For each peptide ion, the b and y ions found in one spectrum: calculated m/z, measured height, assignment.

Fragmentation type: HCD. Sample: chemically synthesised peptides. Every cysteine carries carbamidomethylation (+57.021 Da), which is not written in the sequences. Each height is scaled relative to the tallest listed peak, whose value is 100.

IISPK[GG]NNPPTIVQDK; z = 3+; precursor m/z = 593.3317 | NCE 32
147.113: 13 [y1]
227.175: 47 [b2]
262.140: 18 [y2]
314.207: 15 [b3]
390.198: 19 [y3]
400.729: 13 [y7^2]
449.256: 47 [y8^2]
489.267: 34 [y4]
602.351: 16 [y5]
703.398: 20 [y6]
732.894: 44 [y12^2]
776.410: 24 [y13^2]
800.451: 74 [y7]
881.484: 12 [b7]
897.504: 100 [y8]
1011.547: 13 [y9]
1125.590: 13 [y10]

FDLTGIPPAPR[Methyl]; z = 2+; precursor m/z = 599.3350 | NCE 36
189.135: 3 [y1]
263.103: 13 [b2]
276.169: 7 [y5^2]
286.187: 3 [y2]
376.187: 4 [b3]
454.277: 7 [y4]
534.256: 3 [b5]
551.330: 100 [y5]
664.414: 4 [y6]
721.436: 19 [y7]
822.483: 16 [y8]
935.567: 3 [y9]
1050.594: 1 [y10]

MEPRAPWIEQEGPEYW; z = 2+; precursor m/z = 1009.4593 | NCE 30
205.097: 39 [y1]
261.090: 20 [b2]
368.160: 100 [y2]
491.252: 1 [b8^2]
497.203: 1 [y3]
514.244: 27 [b4]
555.774: 3 [b9^2]
585.281: 34 [b5]
594.256: 43 [y4]
619.803: 2 [b10^2]
651.277: 30 [y5]
682.334: 9 [b6]
684.324: 4 [b11^2]
712.835: 7 [b12^2]
761.361: 4 [b13^2]
780.320: 7 [y6]
825.883: 10 [b14^2]
868.413: 33 [b7]
879.418: 9 [y14^2]
907.414: 3 [b15^2]
908.378: 9 [y7]
981.497: 61 [b8]
1037.421: 3 [y8]
1110.540: 52 [b9]
1238.599: 32 [b10]
1367.641: 55 [b11]
1424.663: 46 [b12]
1433.637: 3 [y11]
1650.758: 20 [b14]
1757.828: 4 [y14]
1813.821: 2 [b15]

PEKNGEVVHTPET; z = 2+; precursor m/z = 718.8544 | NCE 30
227.103: 74 [b2]
249.108: 7 [y2]
328.156: 19 [b6^2]
346.161: 100 [y3]
355.198: 21 [b3]
447.209: 27 [y4]
469.241: 9 [b4]
495.754: 5 [b9^2]
546.278: 13 [b10^2]
584.267: 17 [y5]
605.807: 16 [y11^2]
655.305: 9 [b6]
659.325: 16 [b12^2]
670.328: 7 [y12^2]
683.336: 16 [y6]
754.373: 7 [b7]
853.441: 8 [b8]
968.468: 7 [y9]
990.500: 15 [b9]
1082.511: 10 [y10]
1091.548: 29 [b10]

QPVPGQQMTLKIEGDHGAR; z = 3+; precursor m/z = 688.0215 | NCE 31
175.119: 10 [y1]
220.622: 4 [y4^2]
226.119: 5 [b2]
303.178: 7 [y3]
306.646: 3 [y6^2]
325.187: 15 [b3]
371.167: 3 [y7^2]
427.709: 8 [y8^2]
440.236: 70 [y4]
479.261: 3 [b5]
491.757: 15 [y9^2]
548.299: 7 [y10^2]
555.263: 4 [y5]
598.823: 10 [y11^2]
607.320: 1 [b6]
612.285: 34 [y6]
664.343: 10 [y12^2]
728.372: 15 [y13^2]
741.327: 53 [y7]
792.402: 8 [y14^2]
820.912: 30 [y15^2]
854.411: 47 [y8]
869.439: 100 [y16^2]
918.973: 14 [y17^2]
982.506: 18 [y9]
1095.591: 5 [y10]
1196.638: 7 [y11]
1327.679: 3 [y12]

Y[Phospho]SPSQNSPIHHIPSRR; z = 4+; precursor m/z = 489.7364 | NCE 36
175.119: 44 [y1]
258.156: 10 [y4^2]
301.507: 10 [y7^3]
314.698: 8 [y5^2]
331.069: 9 [b2]
371.553: 11 [y9^3]
383.228: 20 [y6^2]
400.563: 5 [y10^3]
451.757: 41 [y7^2]
508.299: 11 [y8^2]
510.275: 11 [y13^3]
515.305: 40 [y4]
542.625: 16 [y14^3]
556.825: 75 [y9^2]
600.341: 44 [y10^2]
657.363: 85 [y11^2]
721.392: 29 [y12^2]
764.908: 100 [y13^2]

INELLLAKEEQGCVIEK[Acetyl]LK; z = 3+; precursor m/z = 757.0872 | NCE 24
147.113: 6 [y1]
228.134: 32 [b2]
260.197: 3 [y2]
357.177: 45 [b3]
386.252: 1 [y6^2]
430.302: 6 [y3]
466.268: 4 [y7^2]
470.261: 32 [b4]
494.778: 1 [y8^2]
558.808: 1 [y9^2]
559.345: 13 [y4]
577.327: 1 [b10^2]
583.345: 19 [b5]
641.356: 4 [b11^2]
672.429: 29 [y5]
696.429: 7 [b6]
749.882: 5 [b13^2]
751.898: 26 [y12^2]
767.466: 4 [b7]
771.497: 18 [y6]
787.416: 63 [y13^2]
799.416: 3 [b14^2]
843.958: 100 [y14^2]
900.500: 93 [y15^2]
931.528: 8 [y7]
957.042: 50 [y16^2]
988.550: 23 [y8]
1005.532: 2 [b17^2]
1021.564: 62 [y17^2]
1024.604: 1 [b9]
1062.074: 1 [b18^2]
1078.585: 31 [y18^2]
1116.608: 5 [y9]
1153.646: 5 [b10]
1245.651: 3 [y10]
1281.705: 2 [b11]
1374.693: 4 [y11]

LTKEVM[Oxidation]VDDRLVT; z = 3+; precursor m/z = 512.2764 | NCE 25
120.066: 52 [y1]
215.139: 17 [b2]
219.134: 5 [y2]
359.690: 38 [y6^2]
409.228: 10 [b7^2]
466.742: 6 [b8^2]
472.277: 4 [b4]
482.742: 4 [y8^2]
488.319: 3 [y4]
532.276: 1 [y9^2]
571.345: 10 [b5]
602.306: 17 [b10^2]
603.346: 23 [y5]
658.848: 80 [b11^2]
660.845: 65 [y11^2]
708.382: 81 [b12^2]
711.369: 100 [y12^2]
718.380: 65 [b6]
817.449: 36 [b7]
964.477: 2 [y8]
1063.545: 1 [y9]
1192.588: 2 [y10]